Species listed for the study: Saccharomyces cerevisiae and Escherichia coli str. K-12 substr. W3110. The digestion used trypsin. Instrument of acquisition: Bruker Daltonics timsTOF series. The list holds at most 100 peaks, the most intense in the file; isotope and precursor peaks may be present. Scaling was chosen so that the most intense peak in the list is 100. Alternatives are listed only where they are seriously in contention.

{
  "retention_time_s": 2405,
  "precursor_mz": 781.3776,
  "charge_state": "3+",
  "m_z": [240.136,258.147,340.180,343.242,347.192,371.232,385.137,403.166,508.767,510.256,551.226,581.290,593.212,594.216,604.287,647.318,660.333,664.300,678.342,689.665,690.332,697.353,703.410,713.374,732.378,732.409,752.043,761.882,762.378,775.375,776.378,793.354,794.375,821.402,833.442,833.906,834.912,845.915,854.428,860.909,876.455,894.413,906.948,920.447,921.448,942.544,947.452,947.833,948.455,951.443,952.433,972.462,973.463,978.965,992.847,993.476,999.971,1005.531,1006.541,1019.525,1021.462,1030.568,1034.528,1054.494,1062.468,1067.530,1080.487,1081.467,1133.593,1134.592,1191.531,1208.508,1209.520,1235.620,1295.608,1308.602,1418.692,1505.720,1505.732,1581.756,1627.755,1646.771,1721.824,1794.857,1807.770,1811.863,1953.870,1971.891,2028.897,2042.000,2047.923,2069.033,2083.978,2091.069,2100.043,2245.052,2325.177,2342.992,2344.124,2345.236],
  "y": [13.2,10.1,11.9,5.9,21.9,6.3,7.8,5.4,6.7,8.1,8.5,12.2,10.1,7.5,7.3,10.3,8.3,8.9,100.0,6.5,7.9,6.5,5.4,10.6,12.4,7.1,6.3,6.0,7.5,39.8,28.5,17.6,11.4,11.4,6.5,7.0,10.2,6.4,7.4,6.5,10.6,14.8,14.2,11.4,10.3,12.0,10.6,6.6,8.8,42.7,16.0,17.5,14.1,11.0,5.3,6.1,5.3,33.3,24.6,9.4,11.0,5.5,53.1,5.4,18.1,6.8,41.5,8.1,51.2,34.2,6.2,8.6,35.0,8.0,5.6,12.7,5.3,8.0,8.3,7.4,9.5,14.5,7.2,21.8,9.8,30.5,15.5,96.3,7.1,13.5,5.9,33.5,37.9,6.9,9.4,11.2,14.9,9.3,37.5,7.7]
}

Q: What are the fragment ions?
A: 347.19 is y3+ +AEK, 510.26 is y4+ +Y, 581.29 is y5+ +A, 678.34 is y6+ +P, 894.41 is y8+ +TD, 951.44 is y9+ +G, 1080.49 is y10+ +E, 1209.52 is y11+ +E, 1308.60 is y12+ +V, 1811.86 is y16+, 1971.89 is y17+ +C[+57.0215], 258.15 is b3+ +GSL, 371.23 is b4+ +L, 793.35 is b7+ +C[+57.0215]FD, 1034.53 is b9+ +KL, 1133.59 is b10+ +V, 775.38 is b14++, 660.33 is y6-H2O+, 1062.47 is y10-H2O+, 1191.53 is y11-H2O+, 1794.86 is y16-NH3+, 1953.87 is y17-H2O+, 240.14 is b3-H2O+, 508.77 is b9-H2O++, 1646.77 is b15-H2O+, 1006.54 is a9+, 551.23 is int. C[+57.0215]FDK, 1134.59 is b10+ isotope

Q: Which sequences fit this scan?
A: GSLLC[+57.0215]FDKLVEEGTDPAYAEK (almost certain)

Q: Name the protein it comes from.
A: Ketol-acid reductoisomerase (NADP(+)) (ilvC, P58256, Escherichia coli), residues 232 to 252.